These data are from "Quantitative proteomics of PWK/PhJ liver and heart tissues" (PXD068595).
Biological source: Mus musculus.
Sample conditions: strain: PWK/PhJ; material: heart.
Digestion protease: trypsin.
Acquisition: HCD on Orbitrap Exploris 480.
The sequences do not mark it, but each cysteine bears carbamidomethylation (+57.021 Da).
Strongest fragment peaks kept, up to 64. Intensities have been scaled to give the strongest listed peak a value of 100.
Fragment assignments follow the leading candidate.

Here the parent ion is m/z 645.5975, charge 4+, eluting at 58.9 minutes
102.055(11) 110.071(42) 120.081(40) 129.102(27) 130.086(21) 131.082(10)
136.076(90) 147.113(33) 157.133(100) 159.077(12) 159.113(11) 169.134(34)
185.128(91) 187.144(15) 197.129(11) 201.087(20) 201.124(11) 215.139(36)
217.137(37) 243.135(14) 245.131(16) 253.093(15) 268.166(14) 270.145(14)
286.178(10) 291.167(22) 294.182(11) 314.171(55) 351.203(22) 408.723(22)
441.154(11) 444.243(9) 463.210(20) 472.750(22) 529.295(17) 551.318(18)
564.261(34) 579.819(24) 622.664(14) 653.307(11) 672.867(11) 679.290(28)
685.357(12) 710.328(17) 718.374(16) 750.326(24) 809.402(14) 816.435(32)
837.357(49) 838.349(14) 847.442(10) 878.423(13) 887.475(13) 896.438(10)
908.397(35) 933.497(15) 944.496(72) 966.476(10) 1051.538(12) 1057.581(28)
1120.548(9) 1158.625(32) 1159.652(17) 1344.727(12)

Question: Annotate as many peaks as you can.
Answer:
- 147.113: y(1)
- 294.182: y(2)
- 351.203: y(3)
- 551.318: y(5)
- 816.435: y(7)
- 408.723: y(7)++
- 887.475: y(8)
- 444.243: y(8)++
- 944.496: y(9)
- 472.750: y(9)++
- 1057.581: y(10)
- 529.295: y(10)++
- 1158.625: y(11)
- 579.819: y(11)++
- 1344.727: y(13)
- 672.867: y(13)++
- 933.497: y(18)++
- 622.664: y(18)+++
- 685.357: y(20)+++
- 718.374: y(21)+++
- 185.128: b(2)
- 314.171: b(3)
- 966.476: b(9)
- 129.102: y(1)-H2O
- 130.086: y(1)-NH3
- 157.133: a(2)
- 286.178: a(3)
- 187.144: internal TL-CO
- 197.129: internal TL-H2O
- 201.087: internal AE
- 201.124: internal VT
- 215.139: internal TL
- 243.135: internal EI
- 253.093: internal HD
- 441.154: internal GMHD
- 102.055: imm(E)
- 110.071: imm(H)
- 120.081: imm(F)

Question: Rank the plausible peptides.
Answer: {"LAEIVGMHDLGVSVTLGAHQSIGFK": 0.99}
Likely also present: LMATLFSTYASADTGDSGK, charge 3, m/z 645.97; its peaks: b(2) 245.131, y(3) 291.167, y(6) 564.261, y(7) 679.290, y(8) 750.326, y(9) 837.357, y(10) 908.397